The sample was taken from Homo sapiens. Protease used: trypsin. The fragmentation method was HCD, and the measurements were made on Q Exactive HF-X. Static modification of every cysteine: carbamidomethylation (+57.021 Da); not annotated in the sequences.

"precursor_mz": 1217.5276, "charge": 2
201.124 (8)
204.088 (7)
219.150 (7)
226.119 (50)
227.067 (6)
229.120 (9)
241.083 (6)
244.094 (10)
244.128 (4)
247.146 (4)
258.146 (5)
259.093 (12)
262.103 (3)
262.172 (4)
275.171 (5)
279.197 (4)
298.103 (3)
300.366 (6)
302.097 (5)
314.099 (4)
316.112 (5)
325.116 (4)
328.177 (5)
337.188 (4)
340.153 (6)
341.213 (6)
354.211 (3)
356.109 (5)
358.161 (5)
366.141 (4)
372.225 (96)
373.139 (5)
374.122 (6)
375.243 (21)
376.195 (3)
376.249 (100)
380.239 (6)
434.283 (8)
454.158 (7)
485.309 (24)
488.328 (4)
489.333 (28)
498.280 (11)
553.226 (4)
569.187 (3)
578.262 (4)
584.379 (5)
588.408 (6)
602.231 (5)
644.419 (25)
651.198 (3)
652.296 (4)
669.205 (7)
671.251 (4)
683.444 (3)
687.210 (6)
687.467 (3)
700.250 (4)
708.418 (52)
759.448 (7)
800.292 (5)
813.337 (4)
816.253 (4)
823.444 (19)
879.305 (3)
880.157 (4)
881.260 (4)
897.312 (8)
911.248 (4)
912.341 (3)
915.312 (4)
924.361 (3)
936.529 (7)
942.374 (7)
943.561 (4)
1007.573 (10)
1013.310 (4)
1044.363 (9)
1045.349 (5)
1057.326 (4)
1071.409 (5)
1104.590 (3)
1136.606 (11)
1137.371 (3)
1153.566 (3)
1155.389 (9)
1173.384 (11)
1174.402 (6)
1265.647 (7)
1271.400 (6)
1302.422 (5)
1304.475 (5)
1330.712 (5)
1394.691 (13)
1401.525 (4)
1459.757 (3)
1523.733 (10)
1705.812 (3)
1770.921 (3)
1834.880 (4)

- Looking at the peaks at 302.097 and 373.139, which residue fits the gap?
  Spacing 71.042 -> alanine (A), residue mass 71.037.

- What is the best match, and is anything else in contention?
  * GEDAEES[Phospho]LEEEEALDPLGIM[Oxidation]R[Label:13C(6)], 0.99

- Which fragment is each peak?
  {"302.097": "b3", "328.177": "y2", "373.139": "b4", "434.283": "y4-CH4SO", "498.280": "y4", "644.419": "y6-CH4SO", "700.250": "b7-H3PO4", "708.418": "y6", "759.448": "y7-CH4SO", "813.337": "b8-H3PO4", "823.444": "y7", "936.529": "y8", "942.374": "b9-H3PO4", "943.561": "y9-CH4SO", "1007.573": "y9", "1071.409": "b10-H3PO4", "1136.606": "y10", "1265.647": "y11", "1394.691": "y12", "1523.733": "y13", "1834.880": "y16-H3PO4"}

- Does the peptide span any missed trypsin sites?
  No site was missed.